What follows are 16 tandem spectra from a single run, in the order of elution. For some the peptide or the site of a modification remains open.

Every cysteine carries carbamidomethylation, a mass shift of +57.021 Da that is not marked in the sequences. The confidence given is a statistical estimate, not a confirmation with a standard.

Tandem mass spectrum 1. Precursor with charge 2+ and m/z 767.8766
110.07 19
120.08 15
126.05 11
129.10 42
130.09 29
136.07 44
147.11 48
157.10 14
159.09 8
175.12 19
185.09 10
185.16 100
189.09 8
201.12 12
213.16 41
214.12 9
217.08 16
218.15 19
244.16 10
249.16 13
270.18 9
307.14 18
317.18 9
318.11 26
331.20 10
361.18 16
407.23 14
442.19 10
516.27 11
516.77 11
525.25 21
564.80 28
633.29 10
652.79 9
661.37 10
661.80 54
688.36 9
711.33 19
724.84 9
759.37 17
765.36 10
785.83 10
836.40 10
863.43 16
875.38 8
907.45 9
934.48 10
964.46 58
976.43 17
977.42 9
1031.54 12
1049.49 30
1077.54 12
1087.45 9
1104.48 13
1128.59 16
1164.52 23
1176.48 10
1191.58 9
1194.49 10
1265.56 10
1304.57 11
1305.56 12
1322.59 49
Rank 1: LVGTDGESDRTWAK, high
Fragment ions: y1-18 at 129.10, y1-17 at 130.09, y1 at 147.11, internal-VG at 157.10, W immonium at 159.09, a2 at 185.16, internal-TD-28 at 189.09, y2-17 at 201.12, b2 at 213.16, internal-TD at 217.08, y2 at 218.15, b3 at 270.18, y9^2 at 525.25, y11^2 at 633.29, y12-18^2 at 652.79, y5 at 661.37, y12^2 at 661.80, y13^2 at 711.33, p-17^2 at 759.37, y7 at 863.43, y9 at 1049.49, y10 at 1164.52, y11 at 1265.56, y12-18 at 1304.57, y12-17 at 1305.56, y12 at 1322.59
Likely interfering peptide: SSGLNIGAASGAQSTSK/2 at m/z 768.39, with y8 at 765.36, y9 at 836.40, y10 at 907.45, y11 at 964.46, y12 at 1077.54, y13 at 1191.58

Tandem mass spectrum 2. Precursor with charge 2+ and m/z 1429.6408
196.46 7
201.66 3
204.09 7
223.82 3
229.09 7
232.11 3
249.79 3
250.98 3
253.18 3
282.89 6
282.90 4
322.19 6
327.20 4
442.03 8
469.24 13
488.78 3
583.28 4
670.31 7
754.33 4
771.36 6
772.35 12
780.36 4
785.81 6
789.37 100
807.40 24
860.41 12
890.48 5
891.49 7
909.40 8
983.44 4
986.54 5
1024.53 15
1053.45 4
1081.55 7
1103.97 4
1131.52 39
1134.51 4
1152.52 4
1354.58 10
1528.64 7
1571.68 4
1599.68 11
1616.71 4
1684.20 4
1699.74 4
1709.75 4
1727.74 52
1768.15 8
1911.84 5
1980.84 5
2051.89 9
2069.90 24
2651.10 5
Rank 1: AQTSPASHEGSVSDSSAQPSSAPGSINNST, fairly high
Fragment ions: internal-NN at 229.09, internal-PGSIN at 469.24, internal-PGSINN at 583.28, y8-18 at 771.36, y8-17 at 772.35, b8 at 780.36, y8 at 789.37, y9 at 860.41, b9 at 909.40, b11 at 1053.45, b24-17^2 at 1103.97, y12 at 1131.52, b12-18 at 1134.51, b12 at 1152.52, b14 at 1354.58, b16 at 1528.64, a17 at 1571.68, b17 at 1599.68, a18 at 1699.74, b18 at 1727.74, b21-18 at 1980.84, b22-18 at 2051.89, b22 at 2069.90

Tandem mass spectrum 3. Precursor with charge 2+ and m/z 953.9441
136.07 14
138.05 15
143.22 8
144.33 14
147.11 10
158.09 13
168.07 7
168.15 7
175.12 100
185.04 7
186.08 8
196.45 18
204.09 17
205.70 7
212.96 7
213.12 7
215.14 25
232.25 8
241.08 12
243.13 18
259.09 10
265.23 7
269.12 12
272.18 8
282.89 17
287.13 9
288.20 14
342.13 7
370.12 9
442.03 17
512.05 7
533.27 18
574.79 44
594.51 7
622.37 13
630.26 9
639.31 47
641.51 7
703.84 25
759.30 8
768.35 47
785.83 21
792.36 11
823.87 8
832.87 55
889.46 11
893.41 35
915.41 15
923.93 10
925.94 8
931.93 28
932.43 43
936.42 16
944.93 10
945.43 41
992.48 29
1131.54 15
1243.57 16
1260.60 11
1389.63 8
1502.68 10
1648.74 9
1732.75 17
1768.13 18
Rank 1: LEEEEERVTQMQTER, high
Fragment ions: y1-17 at 158.09, y1 at 175.12, a2 at 215.14, internal-EE-18 at 241.08, b2 at 243.13, internal-EE at 259.09, y2-17 at 287.13, y4 at 533.27, y9^2 at 574.79, b5 at 630.26, y10^2 at 639.31, y11^2 at 703.84, b6 at 759.30, y12^2 at 768.35, y6 at 792.36, y13-18^2 at 823.87, y13^2 at 832.87, y7 at 893.41, b7 at 915.41, p-18^2 at 944.93, p-17^2 at 945.43, y8 at 992.48, y9-17 at 1131.54, b10 at 1243.57, y10-17 at 1260.60, y11-17 at 1389.63, b12 at 1502.68, b14 at 1732.75

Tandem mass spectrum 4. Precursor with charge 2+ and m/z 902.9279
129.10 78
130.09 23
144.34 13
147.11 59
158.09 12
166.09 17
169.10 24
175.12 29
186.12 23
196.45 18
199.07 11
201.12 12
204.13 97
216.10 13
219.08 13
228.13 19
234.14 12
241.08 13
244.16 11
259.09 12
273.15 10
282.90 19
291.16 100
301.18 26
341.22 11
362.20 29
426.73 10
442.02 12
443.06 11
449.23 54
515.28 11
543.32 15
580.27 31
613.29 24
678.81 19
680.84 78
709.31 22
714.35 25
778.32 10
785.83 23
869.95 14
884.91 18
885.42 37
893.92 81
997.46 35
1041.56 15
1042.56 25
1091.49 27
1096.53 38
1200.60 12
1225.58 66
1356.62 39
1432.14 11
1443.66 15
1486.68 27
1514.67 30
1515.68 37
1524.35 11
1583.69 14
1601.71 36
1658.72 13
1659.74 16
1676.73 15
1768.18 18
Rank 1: GGSAGDLRGPEVEMSASGK, high
Fragment ions: y1-18 at 129.10, y1-17 at 130.09, y1 at 147.11, y2-18 at 186.12, y2 at 204.13, internal-GSA at 216.10, internal-MS at 219.08, y3-18 at 273.15, y3 at 291.16, y4 at 362.20, y5 at 449.23, y6 at 580.27, b13^2 at 613.29, b14^2 at 678.81, y13^2 at 680.84, y7 at 709.31, b8 at 714.35, p-18^2 at 893.92, b11 at 997.46, y11 at 1091.49, b12 at 1096.53, b13 at 1225.58, b14 at 1356.62, b15 at 1443.66, a16 at 1486.68, b16 at 1514.67, y15-17 at 1515.68, b17-18 at 1583.69, b17 at 1601.71, b18 at 1658.72, b18 isotope at 1659.74

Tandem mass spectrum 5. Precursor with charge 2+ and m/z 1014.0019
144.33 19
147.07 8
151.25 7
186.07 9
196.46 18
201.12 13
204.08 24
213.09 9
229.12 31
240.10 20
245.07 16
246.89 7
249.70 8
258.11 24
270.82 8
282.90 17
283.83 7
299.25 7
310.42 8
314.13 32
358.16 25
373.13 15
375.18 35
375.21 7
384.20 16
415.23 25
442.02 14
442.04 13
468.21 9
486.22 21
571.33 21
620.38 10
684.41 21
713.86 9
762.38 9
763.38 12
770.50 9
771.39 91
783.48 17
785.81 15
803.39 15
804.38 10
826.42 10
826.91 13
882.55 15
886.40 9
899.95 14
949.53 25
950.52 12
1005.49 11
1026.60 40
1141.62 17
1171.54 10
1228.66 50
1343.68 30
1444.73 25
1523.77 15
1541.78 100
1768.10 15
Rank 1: LDEQPTDSDGSVVLRPGNK, high
Fragment ions: a2 at 201.12, b2 at 229.12, internal-EQ-18 at 240.10, internal-DE at 245.07, internal-EQ at 258.11, internal-PTD at 314.13, b3 at 358.16, internal-DEQ at 373.13, y4 at 415.23, b4-18 at 468.21, b4 at 486.22, y5 at 571.33, y6 at 684.41, y14-18^2 at 713.86, y15-18^2 at 762.38, y15^2 at 771.39, y7 at 783.48, y16-18^2 at 826.42, y16-17^2 at 826.91, y8 at 882.55, y17^2 at 899.95, p-17^2 at 1005.49, y10 at 1026.60, y11 at 1141.62, y12 at 1228.66, y13 at 1343.68, y14 at 1444.73, y15-18 at 1523.77, y15 at 1541.78

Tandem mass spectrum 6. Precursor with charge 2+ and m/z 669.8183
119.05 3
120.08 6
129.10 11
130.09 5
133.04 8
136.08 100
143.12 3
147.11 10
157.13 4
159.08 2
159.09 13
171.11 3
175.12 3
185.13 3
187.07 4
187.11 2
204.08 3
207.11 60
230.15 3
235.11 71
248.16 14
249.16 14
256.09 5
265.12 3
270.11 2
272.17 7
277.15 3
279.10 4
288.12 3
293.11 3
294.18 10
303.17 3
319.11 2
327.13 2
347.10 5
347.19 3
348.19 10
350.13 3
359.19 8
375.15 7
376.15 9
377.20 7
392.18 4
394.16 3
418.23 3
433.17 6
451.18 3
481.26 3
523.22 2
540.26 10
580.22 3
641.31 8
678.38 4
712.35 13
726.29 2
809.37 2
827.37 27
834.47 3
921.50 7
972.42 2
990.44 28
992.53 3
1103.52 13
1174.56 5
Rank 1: ADCASGVFLAAEK, fairly high
Fragment ions: F immonium at 120.08, y1-18 at 129.10, y1-17 at 130.09, C(cam) immonium at 133.04, y1 at 147.11, a2 at 159.08, b2 at 187.07, a3 at 319.11, b3 at 347.10, y3 at 347.19, y4 at 418.23, y6 at 678.38, y8 at 834.47, y9 at 921.50, y10 at 992.53
Likely interfering peptide: YALYDATYETK/2 at m/z 669.32, with b2 at 235.11, y2 at 248.16, b3 at 348.19, y3 at 377.20, y4 at 540.26, y5 at 641.31, y6 at 712.35, y7 at 827.37, y8 at 990.44, y9 at 1103.52, y10 at 1174.56

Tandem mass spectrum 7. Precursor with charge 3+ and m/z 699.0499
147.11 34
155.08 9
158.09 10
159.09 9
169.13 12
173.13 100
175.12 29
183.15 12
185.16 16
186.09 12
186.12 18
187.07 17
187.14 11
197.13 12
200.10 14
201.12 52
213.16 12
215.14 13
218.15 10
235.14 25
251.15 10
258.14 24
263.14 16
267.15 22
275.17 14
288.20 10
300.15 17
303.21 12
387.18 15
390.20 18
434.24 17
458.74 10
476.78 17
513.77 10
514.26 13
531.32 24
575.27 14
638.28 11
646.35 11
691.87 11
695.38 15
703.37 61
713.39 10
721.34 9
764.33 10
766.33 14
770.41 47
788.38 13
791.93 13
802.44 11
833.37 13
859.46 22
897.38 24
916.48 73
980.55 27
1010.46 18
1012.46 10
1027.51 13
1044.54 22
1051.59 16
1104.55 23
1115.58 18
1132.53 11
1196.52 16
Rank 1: YVIHTVGPIAQGGVGDVERK, high
Fragment ions: y1 at 147.11, internal-GP at 155.08, internal-QG-28 at 158.09, internal-TV-28 at 173.13, internal-VI-28 at 185.16, internal-QG at 186.09, internal-AQ at 200.10, internal-TV at 201.12, internal-VI at 213.16, a2 at 235.14, internal-IH at 251.15, internal-TVG at 258.14, b2 at 263.14, y2 at 303.21, b8^2 at 434.24, y9^2 at 458.74, y10-18^2 at 513.77, y10-17^2 at 514.26, y4 at 531.32, y5 at 646.35, y14^2 at 691.87, b6-18 at 695.38, y6 at 703.37, b6 at 713.39, b7 at 770.41, y16^2 at 791.93, y7 at 802.44, y8 at 859.46, y9 at 916.48, b9 at 980.55, y10-17 at 1027.51, y10 at 1044.54, b10 at 1051.59, y11 at 1115.58

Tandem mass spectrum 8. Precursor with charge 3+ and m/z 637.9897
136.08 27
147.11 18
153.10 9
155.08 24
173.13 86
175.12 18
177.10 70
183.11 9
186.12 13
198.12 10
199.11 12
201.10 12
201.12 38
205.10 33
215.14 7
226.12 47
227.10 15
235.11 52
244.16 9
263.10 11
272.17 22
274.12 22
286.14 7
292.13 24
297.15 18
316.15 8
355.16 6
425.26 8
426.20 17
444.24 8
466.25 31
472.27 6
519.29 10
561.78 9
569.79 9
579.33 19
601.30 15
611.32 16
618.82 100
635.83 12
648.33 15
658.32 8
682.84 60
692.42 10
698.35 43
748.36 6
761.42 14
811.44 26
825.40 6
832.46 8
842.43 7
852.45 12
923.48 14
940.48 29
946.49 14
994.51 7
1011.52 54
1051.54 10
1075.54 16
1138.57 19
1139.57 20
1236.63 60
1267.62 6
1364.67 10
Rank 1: GFSLDGVPQAEISGEHLR, high
Fragment ions: internal-SL-28 at 173.13, y1 at 175.12, a2 at 177.10, internal-SL-18 at 183.11, internal-PQ-28 at 198.12, internal-SL at 201.12, b2 at 205.10, internal-PQ at 226.12, internal-FS at 235.11, b3-18 at 274.12, internal-LDG at 286.14, b3 at 292.13, internal-PQA at 297.15, internal-SLD at 316.15, y3 at 425.26, internal-PQAE at 426.20, y10-17^2 at 561.78, y5 at 611.32, y11^2 at 618.82, b7-18 at 658.32, y6 at 698.35, y7 at 811.44, y8 at 940.48, y9 at 1011.52, y10 at 1139.57, y11 at 1236.63

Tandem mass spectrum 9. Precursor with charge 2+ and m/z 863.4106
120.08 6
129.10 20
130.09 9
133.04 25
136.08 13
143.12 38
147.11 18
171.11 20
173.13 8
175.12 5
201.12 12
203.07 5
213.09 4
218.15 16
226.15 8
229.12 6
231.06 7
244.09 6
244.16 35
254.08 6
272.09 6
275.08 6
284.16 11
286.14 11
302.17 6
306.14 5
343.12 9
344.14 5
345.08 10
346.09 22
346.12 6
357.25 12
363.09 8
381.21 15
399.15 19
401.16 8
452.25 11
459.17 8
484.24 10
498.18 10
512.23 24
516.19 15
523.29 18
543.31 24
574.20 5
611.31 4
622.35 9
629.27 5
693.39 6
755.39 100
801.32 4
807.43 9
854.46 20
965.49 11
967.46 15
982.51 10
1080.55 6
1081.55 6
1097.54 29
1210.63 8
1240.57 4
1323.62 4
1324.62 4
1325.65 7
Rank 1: GIDDDLDQVPDGELPK, high
Fragment ions: y1-18 at 129.10, y1-17 at 130.09, a2 at 143.12, y1 at 147.11, b2 at 171.11, internal-ID-28 at 201.12, internal-DD-28 at 203.07, internal-PD at 213.09, y2-18 at 226.15, internal-ID at 229.12, internal-DD at 231.06, internal-DQ at 244.09, y2 at 244.16, b3 at 286.14, internal-IDD at 344.14, internal-DDD at 346.09, y3 at 357.25, internal-PDGE at 399.15, b4 at 401.16, internal-IDDD at 459.17, b5-18 at 498.18, internal-PDGEL at 512.23, b5 at 516.19, y5 at 543.31, b6 at 629.27, y7 at 755.39, y8 at 854.46, y9-17 at 965.49, y9 at 982.51, y10 at 1097.54, y11 at 1210.63, y12 at 1325.65

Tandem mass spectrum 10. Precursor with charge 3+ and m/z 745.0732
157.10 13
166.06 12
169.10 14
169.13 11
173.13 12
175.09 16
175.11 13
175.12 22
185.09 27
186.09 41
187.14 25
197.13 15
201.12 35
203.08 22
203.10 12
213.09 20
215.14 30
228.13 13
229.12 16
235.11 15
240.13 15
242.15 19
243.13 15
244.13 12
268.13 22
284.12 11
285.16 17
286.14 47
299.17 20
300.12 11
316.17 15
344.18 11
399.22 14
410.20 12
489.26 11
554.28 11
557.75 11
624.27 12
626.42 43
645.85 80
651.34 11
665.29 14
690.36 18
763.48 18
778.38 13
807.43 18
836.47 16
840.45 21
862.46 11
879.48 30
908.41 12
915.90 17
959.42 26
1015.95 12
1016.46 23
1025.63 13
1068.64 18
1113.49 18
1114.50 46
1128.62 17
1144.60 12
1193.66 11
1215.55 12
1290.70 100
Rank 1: TTTIELQGVPSDEVHPLLGVK, fairly high
Fragment ions: a2 at 175.11, b2-18 at 185.09, b2 at 203.10, internal-QGV at 285.16, b3-18 at 286.14, internal-LQG at 299.17, internal-PSD at 300.12, internal-TIE at 344.18, b4-18 at 399.22, y6 at 626.42, y12^2 at 645.85, internal-PSDEVH at 665.29, y7 at 763.48, y11 at 1193.66, y12 at 1290.70

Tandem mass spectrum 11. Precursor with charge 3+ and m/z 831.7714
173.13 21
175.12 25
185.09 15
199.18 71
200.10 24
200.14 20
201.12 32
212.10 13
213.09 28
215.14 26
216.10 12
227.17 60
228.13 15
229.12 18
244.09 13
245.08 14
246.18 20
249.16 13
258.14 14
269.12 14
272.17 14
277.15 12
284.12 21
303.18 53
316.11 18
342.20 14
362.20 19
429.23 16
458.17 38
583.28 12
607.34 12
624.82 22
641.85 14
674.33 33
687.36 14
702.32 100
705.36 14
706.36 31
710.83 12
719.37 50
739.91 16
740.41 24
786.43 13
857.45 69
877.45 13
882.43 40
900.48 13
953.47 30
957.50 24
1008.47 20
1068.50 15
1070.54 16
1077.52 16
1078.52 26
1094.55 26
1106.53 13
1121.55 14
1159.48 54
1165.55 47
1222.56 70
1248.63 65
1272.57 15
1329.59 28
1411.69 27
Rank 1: ILLDSQADLIYPGHGPVVQDAGSK, fairly high
Fragment ions: a2 at 199.18, internal-AGS at 216.10, b2 at 227.17, internal-DAG at 244.09, internal-LLD at 342.20, y4 at 362.20, internal-LLDS at 429.23, y13^2 at 624.82, y14^2 at 706.36, y9 at 900.48, y10 at 957.50, y21^2 at 1077.52, y11 at 1094.55, y13 at 1248.63, y14 at 1411.69

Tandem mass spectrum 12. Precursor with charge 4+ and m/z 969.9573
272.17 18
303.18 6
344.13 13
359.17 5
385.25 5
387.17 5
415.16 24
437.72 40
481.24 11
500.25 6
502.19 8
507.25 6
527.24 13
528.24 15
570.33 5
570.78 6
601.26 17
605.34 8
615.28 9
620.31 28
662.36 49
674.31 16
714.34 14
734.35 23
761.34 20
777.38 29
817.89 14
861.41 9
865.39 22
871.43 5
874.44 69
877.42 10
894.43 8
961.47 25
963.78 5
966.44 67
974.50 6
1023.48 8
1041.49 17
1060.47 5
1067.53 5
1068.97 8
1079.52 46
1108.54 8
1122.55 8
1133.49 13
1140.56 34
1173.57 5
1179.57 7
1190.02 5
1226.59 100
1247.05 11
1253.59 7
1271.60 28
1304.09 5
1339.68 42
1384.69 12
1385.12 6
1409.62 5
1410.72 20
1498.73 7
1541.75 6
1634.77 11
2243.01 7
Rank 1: EISELAHNFVMINLEDEEEPKDDAFSPDGGYIPR, high
Fragment ions: y2 at 272.17, y5^2 at 303.18, internal-MIN at 359.17, y3 at 385.25, y8^2 at 437.72, y9^2 at 481.24, internal-PKDDA at 527.24, b10^2 at 570.78, y5 at 605.34, y6 at 662.36, internal-PKDDAF at 674.31, y7 at 777.38, y15^2 at 817.89, y8 at 874.44, b8 at 894.43, y9 at 961.47, b9-18 at 1023.48, b9 at 1041.49, y19^2 at 1068.97, y10 at 1108.54, b10-18 at 1122.55, y20^2 at 1133.49, b10 at 1140.56, y11 at 1179.57, y21^2 at 1190.02, y22^2 at 1247.05, b11-18 at 1253.59, b11 at 1271.60, b12 at 1384.69, b24^2 at 1385.12, y13 at 1409.62, b13 at 1498.73, y15 at 1634.77, b19 at 2243.01

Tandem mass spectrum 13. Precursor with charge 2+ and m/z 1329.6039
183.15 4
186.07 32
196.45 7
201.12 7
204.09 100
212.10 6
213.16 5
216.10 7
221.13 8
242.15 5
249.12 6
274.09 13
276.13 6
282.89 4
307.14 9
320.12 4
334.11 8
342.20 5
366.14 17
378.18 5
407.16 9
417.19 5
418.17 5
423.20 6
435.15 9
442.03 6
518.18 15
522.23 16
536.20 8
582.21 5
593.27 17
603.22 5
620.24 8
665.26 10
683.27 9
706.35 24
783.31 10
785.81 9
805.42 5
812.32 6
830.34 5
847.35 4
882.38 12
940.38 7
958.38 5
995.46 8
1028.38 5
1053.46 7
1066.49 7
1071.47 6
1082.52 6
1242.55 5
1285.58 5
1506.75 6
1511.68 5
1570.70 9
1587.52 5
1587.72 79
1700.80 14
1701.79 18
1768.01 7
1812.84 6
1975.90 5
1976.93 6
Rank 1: TFDGDFFQLPFTCNYVLASQCK, high
Fragment ions: internal-VL at 213.16, internal-SQ at 216.10, a2 at 221.13, internal-QL at 242.15, b2 at 249.12, internal-FQ at 276.13, y2 at 307.14, internal-FDG at 320.12, y3-18 at 417.19, y3-17 at 418.17, internal-FFQ at 423.20, internal-FDGD at 435.15, b5-18 at 518.18, y4 at 522.23, b5 at 536.20, y5 at 593.27, internal-PFTCN at 620.24, b6-18 at 665.26, b6 at 683.27, y6 at 706.35, internal-PFTCNY at 783.31, y7 at 805.42, b7-18 at 812.32, b7 at 830.34, b8-18 at 940.38, b8 at 958.38, b9-18 at 1053.46, b9 at 1071.47, y9 at 1082.52, y10 at 1242.55, y13-17 at 1570.70, y13 at 1587.72, y14 at 1700.80, y14 isotope at 1701.79

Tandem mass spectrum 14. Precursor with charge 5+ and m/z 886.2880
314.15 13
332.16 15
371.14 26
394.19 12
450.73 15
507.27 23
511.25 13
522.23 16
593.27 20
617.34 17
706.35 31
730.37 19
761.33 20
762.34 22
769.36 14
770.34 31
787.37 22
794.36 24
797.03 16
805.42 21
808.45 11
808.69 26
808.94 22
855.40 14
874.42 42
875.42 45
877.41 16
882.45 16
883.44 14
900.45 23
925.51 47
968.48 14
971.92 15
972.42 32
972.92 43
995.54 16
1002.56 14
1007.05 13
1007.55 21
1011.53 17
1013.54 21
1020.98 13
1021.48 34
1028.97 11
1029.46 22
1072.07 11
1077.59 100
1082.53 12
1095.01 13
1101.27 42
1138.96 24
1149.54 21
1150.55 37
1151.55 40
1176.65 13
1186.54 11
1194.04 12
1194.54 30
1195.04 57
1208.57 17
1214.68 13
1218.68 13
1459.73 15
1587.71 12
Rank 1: QMQVSNVLLLAPEGVRPLQVLEYPQFHQLALRPDSVLTK, low
Fragment ions: b3-17 at 371.14, y16^3 at 617.34, b7-18 at 769.36, b7-17 at 770.34, b7 at 787.37, b8-18 at 882.45, b8-17 at 883.44, b8 at 900.45, y16^2 at 925.51, y17^2 at 1007.05, y17^2 isotope at 1007.55, b9 at 1013.54, y28^3 at 1077.59, y29^3 at 1101.27, y30^3 at 1138.96, y31^3 at 1176.65

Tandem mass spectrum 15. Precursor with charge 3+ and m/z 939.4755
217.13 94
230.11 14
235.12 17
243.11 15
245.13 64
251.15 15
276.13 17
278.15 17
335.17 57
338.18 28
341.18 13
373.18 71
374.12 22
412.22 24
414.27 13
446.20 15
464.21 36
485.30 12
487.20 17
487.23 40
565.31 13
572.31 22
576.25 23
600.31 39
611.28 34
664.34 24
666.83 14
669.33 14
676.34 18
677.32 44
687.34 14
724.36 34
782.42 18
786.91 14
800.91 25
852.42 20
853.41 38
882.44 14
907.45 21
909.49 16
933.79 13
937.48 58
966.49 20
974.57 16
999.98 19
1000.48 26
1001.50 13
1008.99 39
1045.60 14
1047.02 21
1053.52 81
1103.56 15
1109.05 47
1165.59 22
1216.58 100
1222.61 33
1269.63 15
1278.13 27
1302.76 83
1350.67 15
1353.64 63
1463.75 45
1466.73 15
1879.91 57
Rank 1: PFQNLSLHPASSALHYSIELFEGMK, fairly high
Fragment ions: a2 at 217.13, internal-HP at 235.12, internal-QN at 243.11, b2 at 245.13, internal-LH at 251.15, internal-FQ at 276.13, y2 at 278.15, y3 at 335.17, internal-SLH at 338.18, b3 at 373.18, y4-18 at 446.20, y4 at 464.21, b4 at 487.23, a5 at 572.31, b5 at 600.31, y5 at 611.28, b13-18^2 at 666.83, b6-18 at 669.33, y11^2 at 677.32, b6 at 687.34, y6 at 724.36, b7-18 at 782.42, b15^2 at 800.91, y7 at 853.41, b16^2 at 882.44, a8 at 909.49, p-17^3 at 933.79, b8 at 937.48, y8 at 966.49, y18-18^2 at 999.98, y18-17^2 at 1000.48, y18^2 at 1008.99, b19^2 at 1047.02, y9 at 1053.52, b20^2 at 1103.56, y20^2 at 1109.05, y21^2 at 1165.59, y10 at 1216.58, y22^2 at 1222.61, y23-17^2 at 1278.13, b13 at 1350.67, y11 at 1353.64, b14 at 1463.75, y12 at 1466.73, y17 at 1879.91

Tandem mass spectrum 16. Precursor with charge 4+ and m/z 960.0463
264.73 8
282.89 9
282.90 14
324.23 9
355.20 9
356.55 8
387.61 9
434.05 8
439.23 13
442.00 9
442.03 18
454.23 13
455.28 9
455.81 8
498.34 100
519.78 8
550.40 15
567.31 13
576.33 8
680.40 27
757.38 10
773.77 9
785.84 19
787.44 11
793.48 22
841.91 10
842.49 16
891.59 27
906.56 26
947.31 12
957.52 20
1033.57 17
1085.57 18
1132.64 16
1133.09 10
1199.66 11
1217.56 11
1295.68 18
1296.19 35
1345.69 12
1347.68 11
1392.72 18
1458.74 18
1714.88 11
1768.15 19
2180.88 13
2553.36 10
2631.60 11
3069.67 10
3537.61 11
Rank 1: DQPIILILLDIPPMLPVLEGVVMELQDCALPLLR, fairly high
Fragment ions: internal-PII at 324.23, internal-IPPM at 439.23, b4 at 454.23, internal-ILLD at 455.28, y4 at 498.34, internal-PIILI at 550.40, b5 at 567.31, b6 at 680.40, b7 at 793.48, y7 at 842.49, b8 at 906.56, y8 at 957.52, y9 at 1085.57, y23^2 at 1295.68, y23^2 isotope at 1296.19, y12 at 1458.74

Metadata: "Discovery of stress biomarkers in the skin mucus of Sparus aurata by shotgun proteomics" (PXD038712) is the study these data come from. The origin of the sample is Sparus aurata. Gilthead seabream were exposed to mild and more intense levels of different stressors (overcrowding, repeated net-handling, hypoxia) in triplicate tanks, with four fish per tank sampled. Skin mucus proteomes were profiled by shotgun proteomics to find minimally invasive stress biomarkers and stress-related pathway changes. Sample details: material: skin mucus; treatment: hypoxia. Proteins were cut into peptides with trypsin. Measurements were performed with Q Exactive as the instrument.